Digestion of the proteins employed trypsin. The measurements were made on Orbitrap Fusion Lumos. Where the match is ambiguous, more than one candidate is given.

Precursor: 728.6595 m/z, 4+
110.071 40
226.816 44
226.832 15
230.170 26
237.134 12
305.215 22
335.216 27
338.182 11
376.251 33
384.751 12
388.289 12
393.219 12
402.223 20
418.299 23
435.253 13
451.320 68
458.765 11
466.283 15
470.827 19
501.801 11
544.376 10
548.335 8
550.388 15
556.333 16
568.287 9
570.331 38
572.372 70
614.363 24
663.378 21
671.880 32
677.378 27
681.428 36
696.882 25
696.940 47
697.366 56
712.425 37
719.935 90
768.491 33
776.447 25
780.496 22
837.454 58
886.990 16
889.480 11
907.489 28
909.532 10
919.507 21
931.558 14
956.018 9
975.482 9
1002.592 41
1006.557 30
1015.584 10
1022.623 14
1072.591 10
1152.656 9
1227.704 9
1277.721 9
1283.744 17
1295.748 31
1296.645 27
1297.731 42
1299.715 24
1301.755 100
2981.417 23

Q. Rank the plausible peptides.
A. [TMTpro]-APVPVYAHVSMIN[Deamidated]GDDGK[TMTpro]K[TMTpro]
Confidence in the match: secure, 98%
Alternative assignments: none in contention

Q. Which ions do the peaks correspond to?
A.
- 451.32: y1
- 470.83: y3^2+
- 614.36: y6^2+
- 671.88: y7^2+
- 837.45: y10^2+
- 886.99: y11^2+
- 376.25: b1
- 572.37: b3
- 768.49: b5
- 931.56: b6
- 1002.59: b7
- 570.33: b8^2+
- 663.38: b10^2+
- 544.38: a3
- 568.29: int PVYAH
- 110.07: imm(H)
- 305.22: whole tag

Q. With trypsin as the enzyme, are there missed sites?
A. 1 skipped, after K18.

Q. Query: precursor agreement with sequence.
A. A theoretical m/z of 728.6597 puts the error at -0.2 ppm.

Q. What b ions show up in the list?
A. b1, b3, b5, b6, b7, b8 and b10.